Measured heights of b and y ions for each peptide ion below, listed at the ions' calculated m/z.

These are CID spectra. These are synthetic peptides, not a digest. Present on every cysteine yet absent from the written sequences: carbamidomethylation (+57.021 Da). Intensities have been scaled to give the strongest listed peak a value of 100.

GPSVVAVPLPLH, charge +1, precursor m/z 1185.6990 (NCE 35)
366.214 18 y3
479.298 1 y4
511.287 3 b6
576.350 100 y5
610.356 8 b7
675.419 11 y6
707.409 2 b8
746.456 9 y7
820.493 27 b9
845.524 7 y8
917.545 3 b10
944.593 4 y9
1030.630 25 b11
1031.625 19 y10
1128.678 1 y11

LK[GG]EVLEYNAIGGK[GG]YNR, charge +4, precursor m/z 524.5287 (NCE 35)
243.140 5 b3(2+)
289.162 2 y2
292.674 2 b4(2+)
347.685 2 y4(2+)
349.216 33 b5(2+)
356.229 3 b2
369.528 2 y9(3+)
376.196 3 y5(2+)
404.707 32 y6(2+)
413.737 30 b6(2+)
423.883 48 y10(3+)
452.225 6 y3
461.249 36 y7(2+)
466.897 18 y11(3+)
485.272 4 b3
495.269 17 b7(2+)
496.767 20 y8(2+)
504.592 24 y12(3+)
537.614 2 y13(3+)
548.630 2 b13(3+)
552.290 5 b8(2+)
553.789 38 y9(2+)
580.629 4 y14(3+)
584.340 39 b4
587.809 7 b9(2+)
635.320 100 y10(2+)
640.999 1 b15(3+)
644.351 17 b10(2+)
661.341 4 y15(3+)
672.862 33 b11(2+)
694.363 20 y4
697.424 23 b5
699.842 80 y11(2+)
751.385 1 y5
756.384 14 y12(2+)
805.918 1 y13(2+)
808.406 8 y6
826.467 18 b6
921.490 1 y7

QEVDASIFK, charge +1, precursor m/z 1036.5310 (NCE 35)
294.181 4 y2
357.177 3 b3
407.265 10 y3
472.204 4 b4
494.297 23 y4
543.241 3 b5
565.334 100 y5
630.273 8 b6
680.361 27 y6
743.357 13 b7
779.430 34 y7
890.425 25 b8
908.472 5 y8

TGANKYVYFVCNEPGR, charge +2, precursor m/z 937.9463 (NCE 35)
329.193 15 y3
344.156 4 b4
458.236 4 y4
472.251 12 b5
489.727 3 y8(2+)
571.258 3 y9(2+)
572.279 10 y5
635.315 24 b6
702.324 7 y11(2+)
709.332 6 b12(2+)
732.309 41 y6
734.383 44 b7
766.372 12 y12(2+)
773.853 7 b13(2+)
822.380 3 b14(2+)
823.393 7 y13(2+)
831.378 37 y7
850.891 6 b15(2+)
858.912 7 y14(2+)
887.422 10 y15(2+)
897.446 32 b8
978.446 46 y8
1044.515 16 b9
1141.510 100 y9
1143.583 21 b10
1240.578 79 y10
1303.614 7 b11
1403.641 87 y11
1417.657 3 b12
1531.736 6 y12
1546.699 21 b13
1700.774 3 b15

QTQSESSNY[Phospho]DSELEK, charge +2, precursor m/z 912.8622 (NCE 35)
276.155 3 y2
358.172 2 b3
389.239 9 y3
445.204 1 b4
518.282 6 y4
539.210 20 y8(2+)
574.247 6 b5
582.726 3 y9(2+)
605.314 16 y5
626.242 8 y10(2+)
661.279 1 b6
690.764 2 y11(2+)
720.341 21 y6
734.280 16 y12(2+)
748.311 3 b7
798.309 12 y13(2+)
848.833 15 y14(2+)
862.354 1 b8
963.371 19 y7
1077.414 22 y8
1105.383 2 b9
1164.446 45 y9
1220.410 3 b10
1251.478 100 y10
1307.442 1 b11
1380.520 10 y11
1467.552 27 y12
1549.569 2 b13
1678.612 3 b14

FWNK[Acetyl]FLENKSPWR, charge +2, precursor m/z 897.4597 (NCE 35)
334.155 15 b2
448.198 10 b3
458.251 74 y3
458.735 8 y7(2+)
504.253 2 b7(2+)
515.277 4 y8(2+)
545.283 100 y4
588.812 1 y9(2+)
618.303 30 b4
625.322 4 b9(2+)
673.378 33 y5
730.886 52 y11(2+)
765.372 23 b5
787.421 63 y6
810.404 2 b12(2+)
823.926 18 y12(2+)
878.456 24 b6
916.464 76 y7
1007.499 18 b7
1029.548 64 y8
1121.542 17 b8
1176.616 80 y9
1249.636 17 b9
1336.668 45 b10
1346.722 17 y10
1460.765 17 y11
1619.801 18 b12

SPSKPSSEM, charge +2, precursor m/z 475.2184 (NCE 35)
150.058 29 y1
185.092 42 b2
200.613 1 b4(2+)
249.140 2 b5(2+)
272.124 6 b3
279.101 7 y2
336.172 2 b7(2+)
366.133 4 y3
383.176 14 y7(2+)
400.219 65 b4
431.702 85 y8(2+)
453.165 11 y4
550.218 53 y5
584.304 6 b6
671.336 23 b7
678.313 17 y6
765.345 89 y7
800.378 100 b8
862.398 2 y8

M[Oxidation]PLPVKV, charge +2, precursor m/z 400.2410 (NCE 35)
118.086 5 y1
245.095 36 b2
246.181 21 y2
278.197 3 y5(2+)
326.723 5 y6(2+)
341.701 16 b6(2+)
358.180 57 b3
442.302 100 y4
455.232 2 b4
554.301 55 b5
555.386 53 y5
652.439 17 y6
682.396 25 b6

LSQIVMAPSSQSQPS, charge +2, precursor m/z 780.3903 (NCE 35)
329.182 2 b3
442.266 4 b4
541.334 12 b5
633.284 2 y6
672.375 36 b6
720.316 1 y7
743.412 71 b7
817.369 100 y8
888.406 59 y9
927.497 2 b9
1014.529 1 b10
1019.446 19 y10
1118.515 9 y11
1142.587 2 b11
1229.620 2 b12
1231.599 1 y12
1357.678 29 b13
1359.657 2 y13

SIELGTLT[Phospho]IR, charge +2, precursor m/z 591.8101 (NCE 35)
175.119 6 y1
201.123 5 b2
288.203 11 y2
330.166 11 b3
370.689 1 y6(2+)
427.231 5 y7(2+)
443.250 9 b4
469.217 11 y3
491.752 16 y8(2+)
500.271 6 b5
548.294 8 y9(2+)
582.301 100 y4
601.319 1 b6
683.349 5 y5
714.403 6 b7
740.370 20 y6
853.454 9 y7
895.417 3 b8
982.497 7 y8
1008.501 5 b9

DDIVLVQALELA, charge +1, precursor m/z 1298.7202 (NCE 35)
644.361 2 y6
655.366 3 b6
743.430 1 y7
783.425 2 b7
854.462 10 b8
967.546 16 b9
1068.666 4 y10
1096.589 67 b10
1209.672 100 b11